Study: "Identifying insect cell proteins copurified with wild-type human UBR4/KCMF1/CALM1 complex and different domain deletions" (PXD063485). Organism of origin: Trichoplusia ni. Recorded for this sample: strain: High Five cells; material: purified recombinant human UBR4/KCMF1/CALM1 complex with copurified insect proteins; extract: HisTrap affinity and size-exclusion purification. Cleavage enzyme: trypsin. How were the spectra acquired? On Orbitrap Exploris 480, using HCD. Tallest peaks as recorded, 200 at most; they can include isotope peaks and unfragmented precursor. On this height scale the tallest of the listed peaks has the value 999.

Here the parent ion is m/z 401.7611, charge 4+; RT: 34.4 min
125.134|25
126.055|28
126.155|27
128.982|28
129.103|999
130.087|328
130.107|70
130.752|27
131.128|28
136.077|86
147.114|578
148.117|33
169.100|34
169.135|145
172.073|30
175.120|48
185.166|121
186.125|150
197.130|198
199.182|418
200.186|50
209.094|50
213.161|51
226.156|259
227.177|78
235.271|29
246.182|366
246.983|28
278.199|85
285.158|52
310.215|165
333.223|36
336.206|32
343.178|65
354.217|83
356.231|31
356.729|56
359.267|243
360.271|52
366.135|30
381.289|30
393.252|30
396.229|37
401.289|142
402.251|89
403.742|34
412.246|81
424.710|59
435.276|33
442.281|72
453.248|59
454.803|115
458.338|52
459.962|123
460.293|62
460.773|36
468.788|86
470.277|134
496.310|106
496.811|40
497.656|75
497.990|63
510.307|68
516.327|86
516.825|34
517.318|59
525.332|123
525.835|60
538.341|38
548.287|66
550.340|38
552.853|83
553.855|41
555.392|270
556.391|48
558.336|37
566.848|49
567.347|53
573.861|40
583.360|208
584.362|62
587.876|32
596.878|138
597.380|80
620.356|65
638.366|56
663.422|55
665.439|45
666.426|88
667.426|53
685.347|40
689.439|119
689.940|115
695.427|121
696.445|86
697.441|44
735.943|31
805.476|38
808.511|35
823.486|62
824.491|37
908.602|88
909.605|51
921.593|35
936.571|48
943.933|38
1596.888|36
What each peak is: y1-18 at 129.103 | y1-17 at 130.087 | y1-18 isotope at 130.107 | y1 at 147.114 | y1 isotope at 148.117 | internal PV-28 at 169.135 | internal GN at 172.073 | internal VI-28 at 185.166 | internal GK at 186.125 | internal PV at 197.130 | a2 at 199.182 | a2 isotope at 200.186 | internal VI at 213.161 | b5-18(2+) at 226.156 | b2 at 227.177 | y2 at 246.182 | y5(2+) at 278.199 | internal GNL at 285.158 | internal PVI at 310.215 | internal PKQ at 354.217 | internal LGKG at 356.231 | y3 at 359.267 | y3 isotope at 360.271 | y8(2+) at 454.803 | y4 at 458.338 | y13(3+) at 459.962 | y13(3+) isotope at 460.293 | y14(3+) at 497.656 | y14(3+) isotope at 497.990 | b10-18(2+) at 516.327 | b10-18(2+) isotope at 516.825 | b10(2+) at 525.332 | b10(2+) isotope at 525.835 | internal PKQPV at 550.340 | y5 at 555.392 | y5 isotope at 556.391 | b11(2+) at 573.861 | b6 at 583.360 | b6 isotope at 584.362 | y11(2+) at 596.878 | y11(2+) isotope at 597.380 | internal PKQPVI at 663.422 | y6-17 at 666.426 | y6-17 isotope at 667.426 | y13(2+) at 689.439 | y13(2+) isotope at 689.940 | b7 at 696.445 | y8 at 908.602 | y8 isotope at 909.605 | b9 at 921.593
ID: LLGKGNLPKQPVIVK 0.99
Molecular formula: C75H134N20O18 | Precursor error: -2.0 ppm | Bonds covered: 11 of 14 | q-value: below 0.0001 | Protein: Large ribosomal subunit protein uL15 (LOC113508582, A0A7E5X521) | Organism: Trichoplusia ni